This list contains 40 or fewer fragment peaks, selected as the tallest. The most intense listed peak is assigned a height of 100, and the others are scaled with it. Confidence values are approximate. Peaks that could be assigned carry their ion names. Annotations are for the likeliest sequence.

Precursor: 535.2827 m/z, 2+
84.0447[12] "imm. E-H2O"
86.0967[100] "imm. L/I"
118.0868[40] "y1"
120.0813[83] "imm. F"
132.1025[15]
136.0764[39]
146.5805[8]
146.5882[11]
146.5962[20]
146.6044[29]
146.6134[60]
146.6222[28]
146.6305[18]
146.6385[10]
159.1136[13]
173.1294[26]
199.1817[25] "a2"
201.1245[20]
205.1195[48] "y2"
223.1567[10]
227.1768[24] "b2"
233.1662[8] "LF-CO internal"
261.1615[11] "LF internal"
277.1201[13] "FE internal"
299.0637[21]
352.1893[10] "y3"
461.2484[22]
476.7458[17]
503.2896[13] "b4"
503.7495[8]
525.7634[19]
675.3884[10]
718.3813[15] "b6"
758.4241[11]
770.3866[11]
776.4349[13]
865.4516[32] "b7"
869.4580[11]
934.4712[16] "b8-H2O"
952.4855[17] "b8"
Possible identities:
- ILFESQFSV | very strong, 99%
Molecular formula: C51H76N10O15; Explained intensity: 51%; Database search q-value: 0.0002

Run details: Source species: Homo sapiens. Protease treatment was omitted before the peptides were measured. The instrument in this experiment was Orbitrap Fusion; ions were fragmented by HCD.